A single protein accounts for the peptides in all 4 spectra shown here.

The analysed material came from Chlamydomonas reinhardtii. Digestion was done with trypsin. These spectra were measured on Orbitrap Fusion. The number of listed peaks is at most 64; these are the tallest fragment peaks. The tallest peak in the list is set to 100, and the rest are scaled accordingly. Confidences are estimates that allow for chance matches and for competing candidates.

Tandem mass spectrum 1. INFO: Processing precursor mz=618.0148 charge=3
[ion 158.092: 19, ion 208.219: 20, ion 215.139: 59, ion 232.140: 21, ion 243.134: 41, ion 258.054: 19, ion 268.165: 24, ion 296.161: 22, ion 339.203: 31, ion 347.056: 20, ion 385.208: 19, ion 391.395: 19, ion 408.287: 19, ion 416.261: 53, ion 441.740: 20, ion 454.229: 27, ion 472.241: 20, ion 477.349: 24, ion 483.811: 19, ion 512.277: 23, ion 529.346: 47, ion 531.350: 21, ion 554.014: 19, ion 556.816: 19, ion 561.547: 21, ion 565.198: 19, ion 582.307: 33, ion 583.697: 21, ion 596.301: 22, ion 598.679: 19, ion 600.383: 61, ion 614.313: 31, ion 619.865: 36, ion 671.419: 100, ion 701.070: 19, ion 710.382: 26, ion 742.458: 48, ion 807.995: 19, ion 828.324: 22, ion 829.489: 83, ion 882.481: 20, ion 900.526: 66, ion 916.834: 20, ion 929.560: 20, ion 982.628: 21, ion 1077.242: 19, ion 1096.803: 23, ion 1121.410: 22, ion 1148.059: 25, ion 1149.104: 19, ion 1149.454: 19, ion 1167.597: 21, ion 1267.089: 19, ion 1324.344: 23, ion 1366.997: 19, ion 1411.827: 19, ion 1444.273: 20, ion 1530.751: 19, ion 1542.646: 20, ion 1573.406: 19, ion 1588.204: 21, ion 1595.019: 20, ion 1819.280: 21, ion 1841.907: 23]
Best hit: ELAASAAPGLAASAAAIIAGR (99%)
Annotated peaks: {"232.14": "y(2)", "416.26": "y(4)", "529.35": "y(5)", "600.38": "y(6)", "671.42": "y(7)", "742.46": "y(8)", "829.49": "y(9)", "900.53": "y(10)", "619.87": "y(14)++", "243.13": "b(2)", "385.21": "b(4)", "472.24": "b(5)", "614.31": "b(7)", "158.09": "y(1)-NH3", "296.16": "b(3)-H2O", "454.23": "b(5)-H2O", "596.30": "b(7)-H2O", "215.14": "a(2)", "268.17": "internal PGL", "339.20": "internal APGL"}

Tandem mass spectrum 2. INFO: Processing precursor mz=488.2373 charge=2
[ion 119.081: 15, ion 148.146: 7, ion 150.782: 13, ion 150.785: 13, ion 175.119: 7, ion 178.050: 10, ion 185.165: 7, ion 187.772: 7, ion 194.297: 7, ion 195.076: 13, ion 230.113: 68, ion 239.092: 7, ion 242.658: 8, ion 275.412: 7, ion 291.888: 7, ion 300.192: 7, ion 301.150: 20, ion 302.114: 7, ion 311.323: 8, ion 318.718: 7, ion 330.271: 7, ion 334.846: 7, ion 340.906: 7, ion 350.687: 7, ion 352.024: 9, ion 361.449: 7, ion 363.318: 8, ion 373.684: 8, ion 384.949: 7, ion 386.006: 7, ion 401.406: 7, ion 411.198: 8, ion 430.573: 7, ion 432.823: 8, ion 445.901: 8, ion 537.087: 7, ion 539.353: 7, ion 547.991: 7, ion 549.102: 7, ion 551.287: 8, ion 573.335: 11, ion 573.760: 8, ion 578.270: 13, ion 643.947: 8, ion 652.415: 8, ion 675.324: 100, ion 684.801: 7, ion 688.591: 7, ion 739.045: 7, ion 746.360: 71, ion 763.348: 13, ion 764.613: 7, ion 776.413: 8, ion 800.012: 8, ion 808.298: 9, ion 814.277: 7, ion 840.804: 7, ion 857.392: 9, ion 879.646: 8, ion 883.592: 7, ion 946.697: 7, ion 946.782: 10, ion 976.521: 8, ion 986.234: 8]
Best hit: TQAPSANMR (98%)
Annotated peaks: {"175.12": "y(1)", "578.27": "y(5)", "675.32": "y(6)", "746.36": "y(7)", "373.68": "y(7)++", "230.11": "b(2)", "301.15": "b(3)", "857.39": "y(8)-NH3"}

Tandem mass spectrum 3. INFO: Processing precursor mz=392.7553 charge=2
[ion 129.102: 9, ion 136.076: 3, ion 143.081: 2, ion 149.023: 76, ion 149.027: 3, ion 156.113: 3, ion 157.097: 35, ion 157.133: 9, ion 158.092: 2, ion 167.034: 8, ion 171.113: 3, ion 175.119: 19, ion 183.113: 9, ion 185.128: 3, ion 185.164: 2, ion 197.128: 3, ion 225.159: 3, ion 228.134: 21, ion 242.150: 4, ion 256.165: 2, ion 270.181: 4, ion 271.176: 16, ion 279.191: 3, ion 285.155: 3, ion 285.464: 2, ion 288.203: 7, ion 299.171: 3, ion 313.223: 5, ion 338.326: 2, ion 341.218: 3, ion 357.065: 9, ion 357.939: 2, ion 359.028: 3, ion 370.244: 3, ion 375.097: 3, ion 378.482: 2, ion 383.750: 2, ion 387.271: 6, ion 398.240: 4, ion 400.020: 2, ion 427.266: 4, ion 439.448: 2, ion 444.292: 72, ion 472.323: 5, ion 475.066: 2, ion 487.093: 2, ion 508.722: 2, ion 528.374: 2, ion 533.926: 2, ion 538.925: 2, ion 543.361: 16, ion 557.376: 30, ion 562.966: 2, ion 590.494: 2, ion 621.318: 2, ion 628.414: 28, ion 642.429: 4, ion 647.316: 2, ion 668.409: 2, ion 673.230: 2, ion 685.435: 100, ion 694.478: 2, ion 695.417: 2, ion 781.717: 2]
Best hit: VGALGVLR (99%)
Annotated peaks: {"175.12": "y(1)", "288.20": "y(2)", "387.27": "y(3)", "444.29": "y(4)", "557.38": "y(5)", "279.19": "y(5)++", "628.41": "y(6)", "685.44": "y(7)", "157.10": "b(2)", "228.13": "b(3)", "341.22": "b(4)", "398.24": "b(5)", "158.09": "y(1)-NH3", "271.18": "y(2)-NH3", "370.24": "y(3)-NH3", "427.27": "y(4)-NH3", "668.41": "y(7)-NH3", "129.10": "a(2)", "313.22": "a(4)", "383.75": "precursor-H2O++", "157.13": "internal AL-CO", "171.11": "internal LG", "185.13": "internal AL", "242.15": "internal GAL", "270.18": "internal LGV", "299.17": "internal GALG"}

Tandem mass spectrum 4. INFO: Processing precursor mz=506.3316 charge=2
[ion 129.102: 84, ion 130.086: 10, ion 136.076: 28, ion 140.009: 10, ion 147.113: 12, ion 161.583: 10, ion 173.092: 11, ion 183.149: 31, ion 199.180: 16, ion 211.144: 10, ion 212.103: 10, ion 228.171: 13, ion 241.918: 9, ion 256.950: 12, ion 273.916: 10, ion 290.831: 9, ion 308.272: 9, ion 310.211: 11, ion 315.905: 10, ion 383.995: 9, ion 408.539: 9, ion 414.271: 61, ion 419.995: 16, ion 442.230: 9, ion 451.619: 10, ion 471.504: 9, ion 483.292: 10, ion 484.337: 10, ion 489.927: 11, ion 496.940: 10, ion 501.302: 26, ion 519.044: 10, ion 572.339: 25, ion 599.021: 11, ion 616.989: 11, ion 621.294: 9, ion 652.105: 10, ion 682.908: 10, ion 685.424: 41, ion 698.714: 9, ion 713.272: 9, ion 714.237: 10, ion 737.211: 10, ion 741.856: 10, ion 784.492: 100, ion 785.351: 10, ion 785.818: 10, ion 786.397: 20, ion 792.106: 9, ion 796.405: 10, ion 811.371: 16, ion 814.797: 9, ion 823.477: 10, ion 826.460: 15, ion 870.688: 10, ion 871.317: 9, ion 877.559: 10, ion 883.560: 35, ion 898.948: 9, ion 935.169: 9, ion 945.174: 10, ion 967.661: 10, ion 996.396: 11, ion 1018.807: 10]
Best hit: KVVLASPGLK (99%)
Annotated peaks: {"147.11": "y(1)", "414.27": "y(4)", "501.30": "y(5)", "572.34": "y(6)", "685.42": "y(7)", "784.49": "y(8)", "883.56": "y(9)", "228.17": "b(2)", "129.10": "y(1)-H2O", "130.09": "y(1)-NH3", "483.29": "y(5)-H2O", "211.14": "b(2)-NH3", "310.21": "b(3)-NH3"}

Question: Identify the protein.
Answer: TATA-binding protein interacting (TIP20) domain-containing protein (CHLRE_03g177053v5, A0A2K3DXH4).

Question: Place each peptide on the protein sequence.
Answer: ELAASAAPGLAASAAAIIAGR (133-153), VGALGVLR (487-494), TQAPSANMR (1083-1091), KVVLASPGLK (1310-1319).

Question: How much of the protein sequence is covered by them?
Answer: 48 of 1343 amino acid residues (4%).